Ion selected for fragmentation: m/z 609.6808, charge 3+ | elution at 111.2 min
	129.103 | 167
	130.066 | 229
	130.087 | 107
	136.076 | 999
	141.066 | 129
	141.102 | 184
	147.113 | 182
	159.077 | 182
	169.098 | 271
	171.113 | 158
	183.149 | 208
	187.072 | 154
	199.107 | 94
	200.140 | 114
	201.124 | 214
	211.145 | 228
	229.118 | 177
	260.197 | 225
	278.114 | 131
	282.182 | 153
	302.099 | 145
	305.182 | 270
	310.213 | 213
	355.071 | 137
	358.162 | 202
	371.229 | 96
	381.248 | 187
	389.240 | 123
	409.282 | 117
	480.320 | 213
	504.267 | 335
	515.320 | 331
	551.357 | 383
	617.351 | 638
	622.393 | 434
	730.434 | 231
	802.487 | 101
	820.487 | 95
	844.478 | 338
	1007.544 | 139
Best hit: APLVVAAPTYNIIDELK, 0.99
PTMs: none
Chemical formula: C85H139N19O25
Calculated monoisotopic mass: 1826.0190 Da
Error: +0.9 ppm
Intensity explained: 81%
Backbone bonds with an ion: 14 of 16
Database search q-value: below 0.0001
Protein match: Aconitase (Pden_4567, A1BAT6)
Protein positions: 785-801
Organism: Paracoccus denitrificans
Neutral mass: 1826.021 Da
Order not shown by the fragments: A1-P2, P8-T9
Assigned peaks:
147.113: y1
260.197: y2
389.240: y3
504.267: y4
617.351: y5
730.434: y6
844.478: y7
1007.544: y8
169.098: b2
282.182: b3
381.248: b4
480.320: b5
551.357: b6
622.393: b7
820.487: b9
129.103: y1-H2O
130.087: y1-NH3
371.229: y3-H2O
802.487: b9-H2O
141.102: a2
171.113: int VA
183.149: int PL-CO
199.107: int PT
201.124: int ID-CO
211.145: int PL
229.118: int ID
278.114: int YN
310.213: int PLV
358.162: int IDE
409.282: int PLVV
136.076: Y immonium

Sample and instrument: The sample derives from Paracoccus denitrificans PD1222. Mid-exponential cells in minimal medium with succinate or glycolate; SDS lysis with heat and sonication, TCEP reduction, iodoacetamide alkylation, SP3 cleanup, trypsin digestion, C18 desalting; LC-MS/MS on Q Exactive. The sample: strain: PD1222; material: cells; time: mid-exponential phase; extract: SDS lysate, tryptic peptides (SP3). Protease: trypsin. Instrument | Q Exactive.